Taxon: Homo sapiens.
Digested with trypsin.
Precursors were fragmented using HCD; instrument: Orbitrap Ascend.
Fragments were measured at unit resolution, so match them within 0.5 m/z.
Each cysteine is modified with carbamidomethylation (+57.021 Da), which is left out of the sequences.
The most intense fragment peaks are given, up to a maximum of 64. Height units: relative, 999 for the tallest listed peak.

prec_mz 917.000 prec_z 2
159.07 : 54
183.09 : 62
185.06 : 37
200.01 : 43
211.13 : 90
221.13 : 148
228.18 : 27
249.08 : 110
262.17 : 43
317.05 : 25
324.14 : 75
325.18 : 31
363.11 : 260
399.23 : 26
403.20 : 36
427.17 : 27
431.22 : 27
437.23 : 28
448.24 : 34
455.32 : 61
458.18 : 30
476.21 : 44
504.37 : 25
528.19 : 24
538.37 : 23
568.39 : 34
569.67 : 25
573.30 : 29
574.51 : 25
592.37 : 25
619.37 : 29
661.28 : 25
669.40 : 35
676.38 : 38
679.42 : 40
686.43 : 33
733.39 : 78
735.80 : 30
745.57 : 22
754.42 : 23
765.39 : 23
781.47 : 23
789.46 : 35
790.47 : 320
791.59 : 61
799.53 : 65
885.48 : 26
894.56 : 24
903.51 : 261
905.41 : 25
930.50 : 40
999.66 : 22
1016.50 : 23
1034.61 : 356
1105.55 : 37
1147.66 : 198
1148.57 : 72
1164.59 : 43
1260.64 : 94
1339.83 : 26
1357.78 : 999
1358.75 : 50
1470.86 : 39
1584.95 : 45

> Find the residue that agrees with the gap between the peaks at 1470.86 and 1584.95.
The residue matching the gap of 114.09 is asparagine (N), residue mass 114.04.

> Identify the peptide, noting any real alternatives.
TFNLPLLMLGGGGYTIR(+10.01)
Certainty: 0.99

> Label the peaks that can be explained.
1357.78 [y_13], 1034.61 [y_10], 790.47 [y_8], 903.51 [y_9], 363.11 [b_3], 1147.66 [y_11], 221.13 [a_2], 249.08 [b_2], 1260.64 [y_12], 733.39 [y_7], 1148.57 [y_11 13C], 799.53 [b_7], 791.59 [y_8 13C], 1358.75 [y_13 13C], 1584.95 [y_15], 476.21 [b_4], 679.42 [y_13++], 930.50 [b_8], 1470.86 [y_14], 676.38 [y_6], 185.06 [y_1], 669.40 [b_6-NH3], 448.24 [a_4], 686.43 [b_6], 458.18 [b_4-H2O], 619.37 [y_5], 573.30 [b_5], 399.23 [y_3], 1339.83 [y_13-H2O], 885.48 [y_9-H2O], 1016.50 [y_10-H2O], 781.47 [b_7-H2O]

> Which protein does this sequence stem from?
Histone deacetylase 2 (HDAC2, Q92769), residues 291 to 307.

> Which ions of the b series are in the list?
b2, b3, b4, b5, b6, b7 and b8.

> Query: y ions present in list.
y1, y3, y5, y6, y7, y8, y9, y10, y11, y12, y13, y14 and y15.